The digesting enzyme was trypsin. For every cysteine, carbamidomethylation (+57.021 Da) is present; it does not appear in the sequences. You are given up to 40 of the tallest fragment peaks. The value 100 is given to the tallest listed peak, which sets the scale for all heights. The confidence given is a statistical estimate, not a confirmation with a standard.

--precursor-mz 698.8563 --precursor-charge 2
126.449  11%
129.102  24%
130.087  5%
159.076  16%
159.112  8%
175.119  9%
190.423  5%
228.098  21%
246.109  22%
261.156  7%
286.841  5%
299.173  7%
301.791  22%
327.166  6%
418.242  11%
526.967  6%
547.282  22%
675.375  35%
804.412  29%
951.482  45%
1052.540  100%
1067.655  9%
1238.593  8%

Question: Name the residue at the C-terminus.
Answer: Arginine, written R.

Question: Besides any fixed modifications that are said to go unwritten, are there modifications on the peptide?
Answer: No, there is none to report.

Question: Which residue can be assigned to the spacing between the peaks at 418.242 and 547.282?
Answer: The spacing of 129.040 matches glutamate (E), whose residue mass is 129.043.

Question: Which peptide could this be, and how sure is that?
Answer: {"SASVTFEKETAAR": 0.99}

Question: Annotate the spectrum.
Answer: y(1) 175.119; y(4) 418.242; y(5) 547.282; y(6) 675.375; y(7) 804.412; y(8) 951.482; y(9) 1052.540; b(2) 159.076; b(3) 246.109; b(3)-H2O 228.098; b(4)-H2O 327.166

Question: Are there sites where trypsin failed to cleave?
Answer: 1, after K8.

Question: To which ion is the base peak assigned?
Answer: Peak at m/z 1052.540, assigned y(9): the last 9 residues (TFEKETAAR), charge 1+.

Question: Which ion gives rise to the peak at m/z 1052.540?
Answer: The peak at m/z 1052.540 is y(9): the last 9 residues (TFEKETAAR), charge 1+.

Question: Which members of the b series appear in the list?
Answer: b2 and b3.